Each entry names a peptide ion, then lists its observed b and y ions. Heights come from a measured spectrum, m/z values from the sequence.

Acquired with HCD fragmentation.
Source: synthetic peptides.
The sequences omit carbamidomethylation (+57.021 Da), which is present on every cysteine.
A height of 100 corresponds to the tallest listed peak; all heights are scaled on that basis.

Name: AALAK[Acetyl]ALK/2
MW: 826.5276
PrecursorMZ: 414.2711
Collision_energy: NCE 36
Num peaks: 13
143.081 40 b2
147.113 29 y1
256.166 11 b3
260.197 26 y2
286.692 1 y5^2
327.203 2 b4
331.234 45 y3
343.234 3 y6^2
497.308 5 b5
501.340 49 y4
572.377 100 y5
685.461 41 y6
756.498 10 y7

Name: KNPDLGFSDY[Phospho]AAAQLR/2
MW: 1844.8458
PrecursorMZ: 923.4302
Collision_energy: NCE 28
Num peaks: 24
175.119 13 y1
243.145 16 b2
288.203 6 y2
416.262 8 y3
455.225 17 b4
487.299 6 y4
558.336 7 y5
568.309 12 b5
629.373 4 y6
696.321 3 y12^2
772.399 7 b7
802.361 100 y14^2
859.383 19 y15^2
872.403 17 y7
974.458 4 b9
987.430 10 y8
1074.462 46 y9
1221.530 18 y10
1278.551 63 y11
1288.525 3 b11
1391.635 33 y12
1506.662 8 y13
1603.715 54 y14
1717.758 2 y15

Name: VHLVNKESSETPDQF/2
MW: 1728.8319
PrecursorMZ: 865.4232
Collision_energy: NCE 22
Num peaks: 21
237.135 43 b2
294.145 21 y2
350.219 33 b3
449.287 17 b4
506.225 100 y4
563.330 8 b5
607.272 37 y5
661.341 7 b12^2
718.854 19 b13^2
782.884 87 b14^2
815.889 9 y14^2
820.468 9 b7
907.500 8 b8
910.379 7 y8
994.532 6 b9
1123.574 29 b10
1224.622 84 b11
1281.559 17 y11
1380.628 12 y12
1436.702 10 b13
1493.712 28 y13

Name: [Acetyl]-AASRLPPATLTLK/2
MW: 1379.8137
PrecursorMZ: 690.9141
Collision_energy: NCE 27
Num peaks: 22
147.113 75 y1
260.197 84 y2
319.685 9 b6^2
361.245 83 y3
368.211 9 b7^2
428.225 53 b4
454.253 39 b9^2
474.329 20 y4
510.795 23 b10^2
541.309 96 b5
561.319 100 b11^2
575.376 17 y5
634.390 11 y12^2
638.362 15 b6
743.466 9 y7
806.452 56 b8
840.519 84 y8
907.500 71 b9
953.603 27 y9
1020.584 64 b10
1121.631 92 b11
1234.715 92 b12

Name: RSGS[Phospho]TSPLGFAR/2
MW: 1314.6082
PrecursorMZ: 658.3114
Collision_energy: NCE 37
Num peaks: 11
175.119 100 y1
244.140 15 b2
246.156 10 y2
301.162 7 b3
393.224 5 y3
450.246 16 y4
656.240 7 b6
660.383 55 y6
747.415 23 y7
848.462 50 y8
923.398 7 b9

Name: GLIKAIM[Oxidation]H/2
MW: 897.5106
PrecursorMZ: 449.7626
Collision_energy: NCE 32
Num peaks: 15
156.077 100 y1
171.113 28 b2
284.197 8 b3
303.112 35 y2
308.168 20 y5^2
364.710 22 y6^2
412.292 3 b4
416.196 15 y3
421.252 4 y7^2
483.329 22 b5
487.233 52 y4
596.413 19 b6
615.328 63 y5
728.412 23 y6
743.448 9 b7